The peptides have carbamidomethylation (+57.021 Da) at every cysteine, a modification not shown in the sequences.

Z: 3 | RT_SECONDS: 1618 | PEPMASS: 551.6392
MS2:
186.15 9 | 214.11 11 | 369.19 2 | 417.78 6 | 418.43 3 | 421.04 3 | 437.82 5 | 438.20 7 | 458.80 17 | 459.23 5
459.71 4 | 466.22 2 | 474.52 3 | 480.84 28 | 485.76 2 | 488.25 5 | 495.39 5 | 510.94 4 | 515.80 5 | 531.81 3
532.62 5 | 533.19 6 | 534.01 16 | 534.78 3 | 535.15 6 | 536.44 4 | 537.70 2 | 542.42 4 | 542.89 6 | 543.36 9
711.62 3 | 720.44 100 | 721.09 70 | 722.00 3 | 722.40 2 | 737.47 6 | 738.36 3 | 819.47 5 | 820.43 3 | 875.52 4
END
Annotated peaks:
m/z 720.44: y15++
m/z 480.84: y15+++
m/z 458.80: y10++
m/z 214.11: b2
m/z 186.15: a2
m/z 737.47: b7
m/z 417.78: b8++
m/z 819.47: y9
m/z 515.80: b10++
m/z 536.44: y6
m/z 738.36: b7 iso1
m/z 820.43: y9 iso1
m/z 722.40: y8
ID: NVPLKNAPPVSASGSSK (prob. 90%)
Modified residues: none; Formula: C71H121N21O24; Calculated mass: 1651.8893 Da; Mass error: +3.9 ppm; Explained intensity: 52%; Backbone bonds with an ion: 6 of 16; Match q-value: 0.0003; Residues whose order the peaks leave open: N1-V2, P3-A7, A12-K17

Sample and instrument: Organism of origin: Arabidopsis thaliana. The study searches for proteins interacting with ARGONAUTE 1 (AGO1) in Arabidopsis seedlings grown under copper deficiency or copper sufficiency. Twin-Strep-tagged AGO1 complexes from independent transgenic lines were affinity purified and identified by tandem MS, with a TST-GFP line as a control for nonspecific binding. Sample details: strain: Col-0; material: seedlings; time: 12 days growth; extract: Strep-Tactin affinity purification of TST-AGO1 complexes. Peptides were generated by digestion with trypsin. Data were collected with CID fragmentation on Orbitrap Fusion. The fragment scans are low resolution (about ±0.5 m/z).